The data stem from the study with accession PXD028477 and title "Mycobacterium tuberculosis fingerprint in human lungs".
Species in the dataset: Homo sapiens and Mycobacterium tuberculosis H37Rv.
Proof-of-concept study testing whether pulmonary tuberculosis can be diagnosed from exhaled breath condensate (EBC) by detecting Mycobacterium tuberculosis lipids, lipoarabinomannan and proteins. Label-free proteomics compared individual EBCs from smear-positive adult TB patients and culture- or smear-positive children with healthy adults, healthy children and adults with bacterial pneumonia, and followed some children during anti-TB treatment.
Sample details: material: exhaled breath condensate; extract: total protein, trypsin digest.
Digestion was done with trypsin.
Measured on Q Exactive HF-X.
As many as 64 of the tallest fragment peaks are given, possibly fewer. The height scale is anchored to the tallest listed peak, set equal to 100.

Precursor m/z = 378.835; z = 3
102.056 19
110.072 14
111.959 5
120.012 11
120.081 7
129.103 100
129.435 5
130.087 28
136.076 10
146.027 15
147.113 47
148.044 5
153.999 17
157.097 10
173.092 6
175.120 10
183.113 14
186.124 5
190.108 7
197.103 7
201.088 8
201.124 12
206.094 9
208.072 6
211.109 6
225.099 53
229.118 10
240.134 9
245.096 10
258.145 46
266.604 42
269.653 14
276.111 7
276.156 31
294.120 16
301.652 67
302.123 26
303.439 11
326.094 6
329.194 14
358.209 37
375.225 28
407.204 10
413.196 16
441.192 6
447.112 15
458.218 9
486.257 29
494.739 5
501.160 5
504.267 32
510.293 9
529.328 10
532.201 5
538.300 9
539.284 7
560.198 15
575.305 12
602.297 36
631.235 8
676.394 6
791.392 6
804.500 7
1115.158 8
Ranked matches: {"SHC(+119.00)IAEVEK": "90%"}
Modifications: cysteinylation on C3
Formula: C45H75N13O17S2
Monoisotopic mass: 1133.4845 Da
Bond coverage: 7 of 8
Organism: Bos taurus
Order not shown by the fragments: S1-H2
Explained peaks:
| m/z | ion |
|---|---|
| 102.056 | E immonium |
| 110.072 | H immonium |
| 129.103 | y1-H2O |
| 130.087 | y1-NH3 |
| 147.113 | y1 |
| 197.103 | a2 |
| 225.099 | b2 |
| 258.145 | y2-H2O |
| 276.156 | y2 |
| 375.225 | y3 |
| 447.112 | b3 |
| 486.257 | y4-H2O |
| 504.267 | y4 |
| 532.201 | a4 |
| 560.198 | b4 |
| 575.305 | y5 |
| 631.235 | b5 |